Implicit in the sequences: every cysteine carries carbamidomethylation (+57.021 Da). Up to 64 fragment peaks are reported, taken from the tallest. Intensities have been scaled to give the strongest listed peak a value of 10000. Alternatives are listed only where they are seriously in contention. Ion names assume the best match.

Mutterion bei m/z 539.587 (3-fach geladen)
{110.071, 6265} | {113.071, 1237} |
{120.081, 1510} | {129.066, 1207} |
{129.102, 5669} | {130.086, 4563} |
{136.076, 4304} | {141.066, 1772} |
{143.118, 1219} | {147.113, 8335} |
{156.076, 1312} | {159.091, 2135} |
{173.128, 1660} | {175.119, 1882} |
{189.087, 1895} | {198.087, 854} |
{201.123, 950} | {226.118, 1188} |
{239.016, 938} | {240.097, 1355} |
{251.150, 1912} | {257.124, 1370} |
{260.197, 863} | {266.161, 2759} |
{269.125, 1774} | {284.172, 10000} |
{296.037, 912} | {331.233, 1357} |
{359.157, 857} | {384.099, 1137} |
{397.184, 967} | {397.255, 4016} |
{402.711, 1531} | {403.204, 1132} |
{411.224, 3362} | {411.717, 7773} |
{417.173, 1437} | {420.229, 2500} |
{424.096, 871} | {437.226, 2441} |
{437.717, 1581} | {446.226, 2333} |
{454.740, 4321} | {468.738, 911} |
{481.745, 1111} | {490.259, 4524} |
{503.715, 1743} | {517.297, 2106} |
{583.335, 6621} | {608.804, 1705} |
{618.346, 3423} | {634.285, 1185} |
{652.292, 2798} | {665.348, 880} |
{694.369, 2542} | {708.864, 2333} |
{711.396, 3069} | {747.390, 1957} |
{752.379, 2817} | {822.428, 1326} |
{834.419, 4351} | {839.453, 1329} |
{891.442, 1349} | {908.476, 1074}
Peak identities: y1 +K (147.113), y2 +I (260.197), y3 +A (331.233), y5 +GE (517.297), y6 +T (618.346), y7 +E (747.390), y8 +S (834.419), b6 (652.292), y1-H2O (129.102), y1-NH3 (130.086), b2-H2O (226.118), b6-H2O (634.285), internal-TGEA (359.157), Imm-Y (136.076)
Proposed peptide: DKTGSYMSETGEAIK (almost certain)
Modifications: none
Theoretical neutral mass: 1615.7400 Da
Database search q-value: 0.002
Neutral mass: 1615.739 Da
Order not shown by the fragments: D1-Y6, G11-E12

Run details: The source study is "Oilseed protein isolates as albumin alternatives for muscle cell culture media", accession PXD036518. The study tests bulk oilseed protein isolates from rapeseed, cottonseed and soybean as cheap replacements for recombinant albumin in serum-free media for bovine muscle stem cells. The isolates were characterized by shotgun proteomics to relate their protein composition to their function in culture. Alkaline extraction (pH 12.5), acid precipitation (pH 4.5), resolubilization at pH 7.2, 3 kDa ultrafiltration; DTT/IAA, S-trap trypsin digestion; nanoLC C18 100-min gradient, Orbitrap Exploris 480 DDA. Peptides were produced with trypsin as the protease. Note that the data were acquired on Orbitrap Exploris 480 with HCD fragmentation.